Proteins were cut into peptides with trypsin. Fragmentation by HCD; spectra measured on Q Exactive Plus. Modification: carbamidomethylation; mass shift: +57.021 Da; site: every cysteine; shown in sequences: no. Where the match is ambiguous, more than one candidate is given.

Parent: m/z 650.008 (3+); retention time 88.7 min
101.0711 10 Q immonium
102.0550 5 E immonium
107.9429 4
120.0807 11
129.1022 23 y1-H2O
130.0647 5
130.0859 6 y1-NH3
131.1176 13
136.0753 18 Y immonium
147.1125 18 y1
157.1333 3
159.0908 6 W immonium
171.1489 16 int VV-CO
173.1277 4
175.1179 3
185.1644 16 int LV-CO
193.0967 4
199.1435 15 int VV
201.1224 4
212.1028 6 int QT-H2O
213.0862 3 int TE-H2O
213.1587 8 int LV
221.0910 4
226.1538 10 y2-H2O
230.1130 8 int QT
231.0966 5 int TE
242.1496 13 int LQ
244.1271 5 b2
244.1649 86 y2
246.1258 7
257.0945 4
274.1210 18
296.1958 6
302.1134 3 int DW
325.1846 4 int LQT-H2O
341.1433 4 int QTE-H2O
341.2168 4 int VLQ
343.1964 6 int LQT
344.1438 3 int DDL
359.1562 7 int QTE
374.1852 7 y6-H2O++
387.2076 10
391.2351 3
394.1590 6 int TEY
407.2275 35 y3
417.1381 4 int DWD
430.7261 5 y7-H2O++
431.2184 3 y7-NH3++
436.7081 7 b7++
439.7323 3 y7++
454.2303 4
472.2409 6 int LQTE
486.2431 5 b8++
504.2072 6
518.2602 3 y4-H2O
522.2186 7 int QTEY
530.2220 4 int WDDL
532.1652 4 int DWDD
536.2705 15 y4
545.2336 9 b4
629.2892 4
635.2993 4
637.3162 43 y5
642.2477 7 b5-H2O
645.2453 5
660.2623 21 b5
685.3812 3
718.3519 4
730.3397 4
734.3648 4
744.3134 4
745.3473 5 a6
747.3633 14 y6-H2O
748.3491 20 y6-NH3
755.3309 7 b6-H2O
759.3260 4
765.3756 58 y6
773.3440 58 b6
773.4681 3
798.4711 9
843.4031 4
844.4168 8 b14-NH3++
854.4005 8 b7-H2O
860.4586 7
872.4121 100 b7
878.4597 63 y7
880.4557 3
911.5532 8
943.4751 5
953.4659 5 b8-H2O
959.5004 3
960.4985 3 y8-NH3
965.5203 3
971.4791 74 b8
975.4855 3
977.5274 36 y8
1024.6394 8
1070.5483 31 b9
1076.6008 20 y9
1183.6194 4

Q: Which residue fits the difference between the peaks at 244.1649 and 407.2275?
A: A residue mass of 163.0633, that of tyrosine (Y), matches the observed gap of 163.0626.

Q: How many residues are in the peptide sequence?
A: Number of residues: 16.

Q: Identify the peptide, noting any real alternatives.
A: KDWDDLVVVLQTEYPK (confidence 98%)

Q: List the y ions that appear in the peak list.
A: y1, y2, y3, y4, y5, y6, y7, y8 and y9.